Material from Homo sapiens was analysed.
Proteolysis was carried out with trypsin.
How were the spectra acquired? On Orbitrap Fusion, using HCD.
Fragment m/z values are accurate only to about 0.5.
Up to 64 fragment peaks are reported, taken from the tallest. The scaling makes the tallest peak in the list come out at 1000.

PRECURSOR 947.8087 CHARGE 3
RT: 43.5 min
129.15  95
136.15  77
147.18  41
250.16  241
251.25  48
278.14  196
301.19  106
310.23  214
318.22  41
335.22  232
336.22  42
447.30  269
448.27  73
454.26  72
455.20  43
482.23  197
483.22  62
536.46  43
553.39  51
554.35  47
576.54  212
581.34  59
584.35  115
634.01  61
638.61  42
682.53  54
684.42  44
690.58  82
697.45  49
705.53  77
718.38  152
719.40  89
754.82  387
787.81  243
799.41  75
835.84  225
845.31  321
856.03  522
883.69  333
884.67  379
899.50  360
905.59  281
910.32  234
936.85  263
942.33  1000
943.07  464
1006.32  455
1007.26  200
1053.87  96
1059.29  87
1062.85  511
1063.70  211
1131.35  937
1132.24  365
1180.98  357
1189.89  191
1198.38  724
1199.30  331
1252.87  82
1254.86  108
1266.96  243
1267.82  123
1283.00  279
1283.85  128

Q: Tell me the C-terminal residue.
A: K = lysine.

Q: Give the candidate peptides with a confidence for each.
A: NYGFVHIEDKTAAEDAIRNLHHYK 0.99

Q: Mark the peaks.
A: {"y1-H2O": 129.15, "immonium Y": 136.15, "y1": 147.18, "a2": 250.16, "b2": 278.14, "y2": 310.23, "b3-NH3": 318.22, "b3": 335.22, "y3": 447.30, "y3 iso1": 448.27, "a4": 454.26, "b4": 482.23, "b4 iso1": 483.22, "a5": 553.39, "y9++": 576.54, "b5": 581.34, "y4": 584.35, "y10++": 634.01, "y5": 697.45, "b6": 718.38, "b6 iso1": 719.40, "y19+++": 754.82, "y20+++": 787.81, "b21+++": 799.41, "y15++": 883.69, "b23+++": 899.50, "y17++": 1006.32, "y18++": 1062.85, "y19++": 1131.35, "y20++": 1180.98, "b21++": 1198.38, "b22++ or y10": 1266.96, "y22++": 1283.00}